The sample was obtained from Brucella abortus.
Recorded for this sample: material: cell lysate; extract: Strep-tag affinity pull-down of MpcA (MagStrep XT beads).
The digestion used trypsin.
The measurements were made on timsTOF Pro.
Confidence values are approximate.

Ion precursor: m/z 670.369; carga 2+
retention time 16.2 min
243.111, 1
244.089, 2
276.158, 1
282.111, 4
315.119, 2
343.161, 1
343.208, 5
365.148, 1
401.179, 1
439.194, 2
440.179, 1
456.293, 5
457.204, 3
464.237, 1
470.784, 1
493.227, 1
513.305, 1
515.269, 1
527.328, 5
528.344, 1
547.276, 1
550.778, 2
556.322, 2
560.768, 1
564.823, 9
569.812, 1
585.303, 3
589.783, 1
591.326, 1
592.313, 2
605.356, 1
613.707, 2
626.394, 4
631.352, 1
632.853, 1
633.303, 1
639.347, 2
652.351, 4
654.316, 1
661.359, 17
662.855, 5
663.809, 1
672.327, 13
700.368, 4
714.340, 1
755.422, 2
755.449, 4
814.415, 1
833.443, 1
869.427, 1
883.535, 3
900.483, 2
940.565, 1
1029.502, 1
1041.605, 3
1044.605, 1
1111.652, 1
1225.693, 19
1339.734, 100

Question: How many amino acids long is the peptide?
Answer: Peptide length = 13 residues.

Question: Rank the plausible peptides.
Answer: NPSTGKEVAIPAR
Probability correct: 99%

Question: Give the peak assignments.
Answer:
1339.734  parent
1225.693  y12
661.359  parent-H2O++
564.823  y11++
343.208  y3
456.293  y4
527.328  y5
755.449  y7
626.394  y6
282.111  b3-NH3
1041.605  y10
883.535  y8
585.303  b6
457.204  b5
439.194  b5-H2O
714.340  b7
940.565  y9
440.179  b5-NH3
470.784  y9++
343.161  internal PSTG

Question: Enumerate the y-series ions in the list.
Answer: y3, y4, y5, y6, y7, y8, y9, y10, y11 and y12.